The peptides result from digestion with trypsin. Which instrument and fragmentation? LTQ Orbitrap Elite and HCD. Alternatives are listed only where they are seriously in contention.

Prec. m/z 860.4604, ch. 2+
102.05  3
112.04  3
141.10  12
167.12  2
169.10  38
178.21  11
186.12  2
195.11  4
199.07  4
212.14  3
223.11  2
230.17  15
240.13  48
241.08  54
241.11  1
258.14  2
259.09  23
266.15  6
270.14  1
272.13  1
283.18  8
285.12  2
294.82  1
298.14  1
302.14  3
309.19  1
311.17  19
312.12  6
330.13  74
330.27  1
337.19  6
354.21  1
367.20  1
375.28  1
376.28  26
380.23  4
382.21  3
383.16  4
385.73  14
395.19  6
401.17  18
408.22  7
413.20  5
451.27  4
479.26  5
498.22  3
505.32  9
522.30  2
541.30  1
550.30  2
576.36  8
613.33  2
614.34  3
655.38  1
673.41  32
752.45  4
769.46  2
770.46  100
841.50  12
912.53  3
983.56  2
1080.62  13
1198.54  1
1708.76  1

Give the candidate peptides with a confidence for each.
{"[+42.0106]-SEAAPAAPAAAPPAEK[+229.1629]": 0.99}

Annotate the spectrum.
a1 102.05, internal-AP-28 141.10, internal-PP-28 167.12, internal-AP 169.10, internal-PP 195.11, intact tag 230.17, internal-AAP 240.13, b2-18 241.08, b2 259.09, internal-APP 266.15, internal-EAA 272.13, internal-PAE 298.14, a3 302.14, internal-AAPA 311.17, b3-18 312.12, b3 330.13, internal-PAAP 337.19, y1 376.28, b4-18 383.16, internal-PPAE 395.19, b4 401.17, internal-PAAPA 408.22, internal-PAAPAA 479.26, b5 498.22, y2 505.32, y3 576.36, y4 673.41, y5-18 752.45, y5 770.46, y6 841.50, y7 912.53, y9 1080.62

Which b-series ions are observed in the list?
b2, b3, b4 and b5.

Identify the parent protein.
Histone H1.2 (H1-2, P15864), residues 2 to 17.

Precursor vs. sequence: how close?
Calculated m/z: 860.4594; error: +1.2 ppm.